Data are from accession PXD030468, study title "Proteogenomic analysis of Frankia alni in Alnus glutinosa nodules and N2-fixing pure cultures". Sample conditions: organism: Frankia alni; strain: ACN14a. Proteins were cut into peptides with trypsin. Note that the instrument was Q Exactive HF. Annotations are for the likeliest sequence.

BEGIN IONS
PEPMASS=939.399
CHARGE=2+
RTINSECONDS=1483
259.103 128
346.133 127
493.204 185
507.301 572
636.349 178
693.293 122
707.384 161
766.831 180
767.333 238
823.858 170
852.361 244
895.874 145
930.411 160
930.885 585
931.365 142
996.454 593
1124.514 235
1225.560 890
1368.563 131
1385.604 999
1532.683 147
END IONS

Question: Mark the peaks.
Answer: 507.301 y4, 636.349 y5 +E, 707.384 y6 +A, 996.454 y8 +C[+57.0215]E, 1124.514 y9 +Q, 1225.560 y10 +T, 1385.604 y11 +C[+57.0215], 693.293 y11(2+), 1532.683 y12 +F, 766.831 y12(2+), 823.858 y13(2+) +N, 852.361 y14(2+) +G, 895.874 y15(2+) +S, 346.133 b4, 493.204 b5 +F, 1368.563 y11-17, 930.411 p-18(2+), 930.885 p-17(2+), 259.103 internal SGN, 767.333 y12(2+)+i

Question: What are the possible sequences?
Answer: SSGNFC[+57.0215]TQC[+57.0215]EAEGFRK - 99%